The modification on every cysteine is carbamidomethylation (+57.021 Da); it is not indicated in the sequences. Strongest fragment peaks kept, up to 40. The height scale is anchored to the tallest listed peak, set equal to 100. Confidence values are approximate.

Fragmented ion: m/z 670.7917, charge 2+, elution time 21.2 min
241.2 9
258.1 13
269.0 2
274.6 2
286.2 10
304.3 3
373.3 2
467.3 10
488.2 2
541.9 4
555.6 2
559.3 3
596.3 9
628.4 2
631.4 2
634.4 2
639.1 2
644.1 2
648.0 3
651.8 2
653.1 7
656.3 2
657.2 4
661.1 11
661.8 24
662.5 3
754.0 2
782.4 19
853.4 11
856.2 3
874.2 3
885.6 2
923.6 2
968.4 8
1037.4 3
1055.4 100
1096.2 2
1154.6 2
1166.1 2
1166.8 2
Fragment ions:
- 304.3: y2 +ER
- 467.3: y3 +Y
- 596.3: y4 +E
- 782.4: y6 +DA
- 853.4: y7 +A
- 968.4: y8 +D
- 1055.4: y9 +S
- 1154.6: y10 +V
- 286.2: b2 +WV
- 373.3: b3 +S
- 488.2: b4 +D
- 559.3: b5 +A
- 656.3: b6-H2O
- 258.1: a2
- 661.8: prec-H2O^2
Possible peptides:
1) WVSDADAEYER - 99%
Molecular formula: C58H81N15O22
Calculated monoisotopic mass: 1339.5681 Da
Explained intensity: 74%
Backbone bonds with an ion: 8 of 10
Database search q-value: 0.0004
Observed mass: 1339.569 Da
Order taken from the database: D6-A7, E10-R11

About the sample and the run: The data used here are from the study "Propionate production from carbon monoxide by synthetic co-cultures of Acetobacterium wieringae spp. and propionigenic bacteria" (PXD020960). Species in the dataset: Acetobacterium wieringae and Anaerotignum neopropionicum DSM 3847. Conditions of this sample: strain: Acetobacterium wieringae strain JM + Anaerotignum neopropionicum DSM 3847; material: cell pellet; treatment: carbon monoxide with 20 mM acetate; medium: basal medium with 1 mM formate, 0.1 g/L yeast extract, 20 mM acetate, CO/N2/CO2 (50:30:20) headspace; time: day 15; extract: SDS lysate, in-gel trypsin digest; fraction: gel slice 1. Digestion protease: trypsin. Precursors were fragmented using CID; instrument: LTQ Orbitrap. Fragment masses are of low resolution, good to about 0.5 m/z.